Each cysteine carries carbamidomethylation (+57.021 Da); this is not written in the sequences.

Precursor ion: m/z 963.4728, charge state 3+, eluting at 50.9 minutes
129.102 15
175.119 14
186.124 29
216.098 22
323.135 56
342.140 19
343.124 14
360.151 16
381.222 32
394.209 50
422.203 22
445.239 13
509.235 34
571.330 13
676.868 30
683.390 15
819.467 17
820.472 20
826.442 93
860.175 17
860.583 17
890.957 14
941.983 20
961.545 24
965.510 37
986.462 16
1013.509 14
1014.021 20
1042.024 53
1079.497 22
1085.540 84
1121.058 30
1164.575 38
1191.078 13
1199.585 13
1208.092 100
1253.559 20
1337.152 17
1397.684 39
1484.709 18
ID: TNSGISSASGGSTEPTTPDSERPAQALLR via the M+1 peak
ID confidence: 0.90
PTMs: none
Calculated monoisotopic mass: 2886.3955 Da
Intensity explained: 48%
Residues whose order the peaks leave open: T1-N2, S3-G4, G11-T13, P15-T17, P18-L28
Labelled peaks:
175.119  y1 +R
676.868  y12^2
826.442  y15^2 +PTT
890.957  y16^2 +E
1013.509  y19^2 +GST
1042.024  y20^2 +G
1085.540  y21^2 +S
1121.058  y22^2 +A
1164.575  y23^2 +S
1208.092  y24^2 +S
216.098  b2 +TN
360.151  b4 +SG
1199.585  y24-NH3^2
342.140  b4-H2O
343.124  b4-NH3

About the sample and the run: Species of origin: Homo sapiens. The sample: strain: SH-SY5Y; material: cells; genotype: tetracycline-inducible TrkA expression, induced; treatment: NGF, unstimulated control (SILAC mix); method: Q Exactive, triple SILAC labelling; extract: whole proteome, fractionated; silac time points: 0, 24, 48 h; fraction: F2. The proteins underwent trypsin digestion. The technique used to fragment the peptides was HCD.